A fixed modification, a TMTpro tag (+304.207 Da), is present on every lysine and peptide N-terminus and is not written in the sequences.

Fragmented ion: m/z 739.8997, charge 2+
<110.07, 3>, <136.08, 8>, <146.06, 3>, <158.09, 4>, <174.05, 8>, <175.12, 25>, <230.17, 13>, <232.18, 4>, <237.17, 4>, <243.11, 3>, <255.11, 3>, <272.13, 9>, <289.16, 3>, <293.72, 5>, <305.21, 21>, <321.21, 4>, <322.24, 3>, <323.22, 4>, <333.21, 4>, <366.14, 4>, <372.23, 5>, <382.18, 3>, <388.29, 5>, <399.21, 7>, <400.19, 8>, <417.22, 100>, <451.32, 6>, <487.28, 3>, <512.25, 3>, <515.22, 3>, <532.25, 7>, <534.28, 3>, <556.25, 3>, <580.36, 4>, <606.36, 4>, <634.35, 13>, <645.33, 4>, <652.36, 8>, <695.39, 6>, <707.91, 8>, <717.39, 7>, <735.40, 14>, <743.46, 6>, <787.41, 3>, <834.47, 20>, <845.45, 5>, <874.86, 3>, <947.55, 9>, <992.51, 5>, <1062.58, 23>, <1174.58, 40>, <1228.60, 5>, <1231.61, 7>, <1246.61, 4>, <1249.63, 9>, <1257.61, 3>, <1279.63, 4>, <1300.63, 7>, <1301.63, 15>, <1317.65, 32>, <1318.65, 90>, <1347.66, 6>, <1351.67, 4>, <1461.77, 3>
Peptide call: E(-h2o)AFTVIDQNR
Assignment confidence: very likely
Modified residues: dehydration on E1 | Chemical formula: C59[13C]7H104N16[15N]2O20 | Monoisotopic mass: 1477.7850 Da | Intensity explained: 45% | Measured neutral mass: 1477.785 Da | Residues the ladder does not order: E1-A2
Fragment ions:
mz,ion
175.12,y1
289.16,y2
417.22,y3
532.25,y4
645.33,y5
845.45,y7
992.51,y8
487.28,b2
634.35,b3
735.40,b4
834.47,b5
947.55,b6
1062.58,b7
158.09,y1-NH3
272.13,y2-NH3
399.21,y3-H2O
400.19,y3-NH3
515.22,y4-NH3
717.39,b4-H2O
606.36,a3
243.11,int(QN)
305.21,whole tag

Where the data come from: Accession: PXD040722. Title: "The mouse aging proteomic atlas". In terms of species, the sample is from Mus musculus. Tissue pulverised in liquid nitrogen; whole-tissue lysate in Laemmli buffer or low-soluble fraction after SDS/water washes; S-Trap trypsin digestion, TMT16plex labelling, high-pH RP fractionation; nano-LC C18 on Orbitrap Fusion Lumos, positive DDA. Sample details: strain: C57BL/6J; genotype: wild type; mixed in run: ages 6, 15, 24 and 30 months. Cleavage enzyme: trypsin. Instrument used: Orbitrap Fusion Lumos.